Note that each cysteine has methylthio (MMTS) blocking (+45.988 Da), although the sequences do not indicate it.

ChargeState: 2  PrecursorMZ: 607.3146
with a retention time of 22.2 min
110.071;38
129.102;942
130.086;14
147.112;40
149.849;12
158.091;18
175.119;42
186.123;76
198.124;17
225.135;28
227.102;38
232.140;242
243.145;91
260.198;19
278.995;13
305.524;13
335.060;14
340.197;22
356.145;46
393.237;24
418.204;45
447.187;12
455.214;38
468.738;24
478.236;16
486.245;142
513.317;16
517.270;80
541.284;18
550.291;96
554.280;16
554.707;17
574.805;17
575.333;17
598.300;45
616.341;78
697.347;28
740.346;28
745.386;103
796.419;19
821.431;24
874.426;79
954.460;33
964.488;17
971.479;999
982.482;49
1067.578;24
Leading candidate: GGKPEEVVADGR
Match probability: 0.99
Alternative assignments: n/a
Mods: none; Chemical formula: C50H84N16O19; Matched intensity: 65%; Bonds covered: 9 of 11; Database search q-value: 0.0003; Protein match: Collagen alpha-1(XIV) chain (Col14a1, A6HRH1); Residues: 393-404; Taxon: Rattus norvegicus; Neutral mass: 1212.615 Da; Order not shown by the fragments: A9-D10
Interpreted peaks: y1 +R = 175.12; y2 +G = 232.14; y4 +AD = 418.20; y5 +V = 517.27; y6 +V = 616.34; y7 +E = 745.39; y8 +E = 874.43; y9 +P = 971.48; y9++ = 486.25; y10++ +K = 550.29; b3 +GGK = 243.15; b4 +P = 340.20; b7 +EEV = 697.35; b8 +V = 796.42; b10 +AD = 982.48; y1-NH3 = 158.09; y9-NH3 = 954.46; y10-H2O++ = 541.28; b3-H2O = 225.14; precursor-H2O++ = 598.30; internal-GK = 186.12; internal-PE = 227.10; internal-PEE = 356.15; internal-PEEV = 455.21; internal-PEEVV = 554.28

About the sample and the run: Derived from Rattus norvegicus. Sample details: strain: BXH6 recombinant inbred; material: liver; genotype: wild type. Enzyme: trypsin. Recorded with HCD fragmentation (instrument: Orbitrap Exploris 480).